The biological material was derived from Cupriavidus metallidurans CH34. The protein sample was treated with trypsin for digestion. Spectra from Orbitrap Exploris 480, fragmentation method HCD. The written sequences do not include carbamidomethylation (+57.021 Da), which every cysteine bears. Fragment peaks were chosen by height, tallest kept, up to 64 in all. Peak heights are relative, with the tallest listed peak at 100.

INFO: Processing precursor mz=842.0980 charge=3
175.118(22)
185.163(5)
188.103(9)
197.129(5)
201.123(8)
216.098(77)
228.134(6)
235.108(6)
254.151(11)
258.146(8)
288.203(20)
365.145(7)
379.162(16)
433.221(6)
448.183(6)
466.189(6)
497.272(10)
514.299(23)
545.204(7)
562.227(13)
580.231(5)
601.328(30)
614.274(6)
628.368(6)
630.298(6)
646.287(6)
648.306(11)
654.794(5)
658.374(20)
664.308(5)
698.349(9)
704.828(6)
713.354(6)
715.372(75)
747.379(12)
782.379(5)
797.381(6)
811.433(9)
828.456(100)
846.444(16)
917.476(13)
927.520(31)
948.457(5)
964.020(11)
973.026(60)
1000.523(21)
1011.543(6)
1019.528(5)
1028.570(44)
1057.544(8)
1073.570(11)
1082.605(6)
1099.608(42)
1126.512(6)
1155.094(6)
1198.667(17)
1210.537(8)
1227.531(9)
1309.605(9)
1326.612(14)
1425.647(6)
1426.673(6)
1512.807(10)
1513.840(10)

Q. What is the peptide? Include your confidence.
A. TNYSNPPTHGGTVVATVLNSPELR
Conf.: confident

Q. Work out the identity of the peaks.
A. y1 (175.118), a2 (188.103), internal-TV (201.123), b2 (216.098), internal-LN (228.134), internal-GTV (258.146), y2 (288.203), internal-NYS (365.145), b3 (379.162), internal-PPTH (433.221), b4-H2O (448.183), b4 (466.189), y4-NH3 (497.272), y4 (514.299), b5-H2O (562.227), b5 (580.231), y5 (601.328), b12^2 (614.274), b13-H2O^2 (654.794), y6-NH3 (698.349), b14-NH3^2 (704.828), b14^2 (713.354), y6 (715.372), y7-NH3 (811.433), y7 (828.456), y8 (927.520), y19-H2O^2 (964.020), y19^2 (973.026), y9-NH3 (1011.543), y9 (1028.570), y21^2 (1073.570), y10 (1099.608), b11 (1126.512), y22^2 (1155.094), y11 (1198.667), b12 (1227.531), b13 (1326.612), b14 (1425.647)